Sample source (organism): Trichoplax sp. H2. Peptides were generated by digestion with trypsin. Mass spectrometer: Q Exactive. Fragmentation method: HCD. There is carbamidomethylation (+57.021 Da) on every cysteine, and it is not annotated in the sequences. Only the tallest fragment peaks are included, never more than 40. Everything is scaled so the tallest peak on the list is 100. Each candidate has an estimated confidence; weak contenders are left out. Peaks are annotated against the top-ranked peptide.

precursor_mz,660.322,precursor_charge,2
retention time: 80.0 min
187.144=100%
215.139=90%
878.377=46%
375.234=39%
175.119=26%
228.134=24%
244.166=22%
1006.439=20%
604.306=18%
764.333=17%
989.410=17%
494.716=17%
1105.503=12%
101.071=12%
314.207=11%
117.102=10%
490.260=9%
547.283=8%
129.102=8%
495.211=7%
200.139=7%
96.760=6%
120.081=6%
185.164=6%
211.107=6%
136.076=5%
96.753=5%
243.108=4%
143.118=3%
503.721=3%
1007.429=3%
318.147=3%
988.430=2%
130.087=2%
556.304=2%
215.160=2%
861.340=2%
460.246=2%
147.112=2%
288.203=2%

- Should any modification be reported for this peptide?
  Yes. To report: deamidation on N9.

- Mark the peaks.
  175.119 y1
288.203 y2
375.234 y3
490.260 y4
547.283 y5
604.306 y6
764.333 y7
878.377 y8
1006.439 y9
503.721 y9^2
1105.503 y10
215.139 b2
314.207 b3
556.304 b5
988.430 y9-18
989.410 y9-17
494.716 y9-18^2
495.211 y9-17^2
187.144 a2
200.139 internal VQ-28
228.134 internal VQ
243.108 internal QN
101.071 imm. Q

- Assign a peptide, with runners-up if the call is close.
  1) TLVQNCGGN[Deamidated]SIR (near certain)

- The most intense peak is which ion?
  Ion a2 is the peak at m/z 187.144: the first 2 residues (TL), charge 1+, minus CO.

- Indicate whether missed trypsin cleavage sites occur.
  Zero.